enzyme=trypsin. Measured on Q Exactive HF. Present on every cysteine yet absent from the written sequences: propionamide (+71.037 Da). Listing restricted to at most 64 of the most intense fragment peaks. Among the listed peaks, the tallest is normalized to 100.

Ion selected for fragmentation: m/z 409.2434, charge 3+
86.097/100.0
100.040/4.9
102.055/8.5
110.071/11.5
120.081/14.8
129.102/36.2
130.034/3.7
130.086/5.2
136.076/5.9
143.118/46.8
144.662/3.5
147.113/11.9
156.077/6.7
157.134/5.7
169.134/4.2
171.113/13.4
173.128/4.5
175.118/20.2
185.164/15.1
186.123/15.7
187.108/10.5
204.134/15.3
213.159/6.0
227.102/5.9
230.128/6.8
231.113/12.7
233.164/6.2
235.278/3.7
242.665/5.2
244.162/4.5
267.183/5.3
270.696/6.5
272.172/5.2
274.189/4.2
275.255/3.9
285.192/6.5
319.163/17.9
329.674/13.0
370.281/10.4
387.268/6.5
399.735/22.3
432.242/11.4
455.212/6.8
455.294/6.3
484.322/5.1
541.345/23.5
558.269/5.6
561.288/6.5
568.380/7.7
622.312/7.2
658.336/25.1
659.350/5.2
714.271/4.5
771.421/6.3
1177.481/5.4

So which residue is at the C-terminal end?
The residue is lysine (K).

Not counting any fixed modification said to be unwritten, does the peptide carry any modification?
Yes - deamidation on N10.

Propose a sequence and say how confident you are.
AVGKVIPELN(+0.98)GK
Posterior probability: 99%

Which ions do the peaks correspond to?
y1 +K 147.113; y2 +G 204.134; y3 +N(+0.98) 319.163; y4 +L 432.242; y5 +E 561.288; y6 +P 658.336; y6++ 329.674; y7 +I 771.421; b2 +AV 171.113; b5 +GKV 455.294; b6 +I 568.380; y1-H2O 129.102; y1-NH3 130.086; y2-H2O 186.123; y2-NH3 187.108; a2 143.118; internal VI-CO 185.164; internal VI 213.159; internal PE 227.102; internal VGK 285.192; internal PELN(+0.98) 455.212; imm. L/I 86.097; imm. E 102.055

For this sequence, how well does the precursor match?
The deviation from the calculated m/z of 409.2432 is +0.5 ppm.